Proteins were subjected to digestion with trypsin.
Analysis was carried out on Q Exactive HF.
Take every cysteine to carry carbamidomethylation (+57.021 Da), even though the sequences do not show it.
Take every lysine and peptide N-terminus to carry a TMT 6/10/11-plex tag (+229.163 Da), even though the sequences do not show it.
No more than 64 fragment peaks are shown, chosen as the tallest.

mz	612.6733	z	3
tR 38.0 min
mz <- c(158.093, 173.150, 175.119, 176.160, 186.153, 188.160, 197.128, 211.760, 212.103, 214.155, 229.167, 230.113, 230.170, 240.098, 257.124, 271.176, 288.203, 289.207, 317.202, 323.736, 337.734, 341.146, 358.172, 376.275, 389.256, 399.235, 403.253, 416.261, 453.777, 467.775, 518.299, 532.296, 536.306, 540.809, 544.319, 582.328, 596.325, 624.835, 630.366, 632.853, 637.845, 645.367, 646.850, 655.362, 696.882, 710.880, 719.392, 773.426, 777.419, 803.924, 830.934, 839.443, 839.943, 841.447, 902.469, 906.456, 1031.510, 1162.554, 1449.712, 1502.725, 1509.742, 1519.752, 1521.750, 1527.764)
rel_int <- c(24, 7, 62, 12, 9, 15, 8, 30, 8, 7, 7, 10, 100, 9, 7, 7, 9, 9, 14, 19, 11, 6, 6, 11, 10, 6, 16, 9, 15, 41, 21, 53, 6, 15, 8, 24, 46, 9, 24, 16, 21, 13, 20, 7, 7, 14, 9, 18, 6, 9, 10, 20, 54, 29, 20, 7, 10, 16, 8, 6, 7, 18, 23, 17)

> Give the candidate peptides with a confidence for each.
SKMEEQTQQIR (confidence 0.99)

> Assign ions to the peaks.
230.170,intact tag
175.119,y1
532.296,b5²⁺
596.325,b6²⁺
467.775,b4²⁺
158.093,y1-NH3
637.845,b7-H2O²⁺
646.850,b7²⁺
902.469,y7
773.426,y6
1162.554,y9
403.253,b3²⁺
710.880,b8²⁺
317.202,b1
645.367,y5
337.734,b2²⁺
230.113,int QT
1031.510,y8
289.207,a1
288.203,y2
416.261,y3
212.103,int QT-H2O
544.319,y4
271.176,y2-NH3
257.124,int QQ
358.172,int QTQ
399.235,y3-NH3

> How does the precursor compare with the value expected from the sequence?
The calculated m/z comes out at 612.6732, for an error of +0.2 ppm.

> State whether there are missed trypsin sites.
1, C-terminal to K2.

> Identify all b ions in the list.
b1, b2, b3, b4, b5, b6, b7 and b8.

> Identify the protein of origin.
Apolipoprotein E (Apoe, P08226), residues 251 to 261.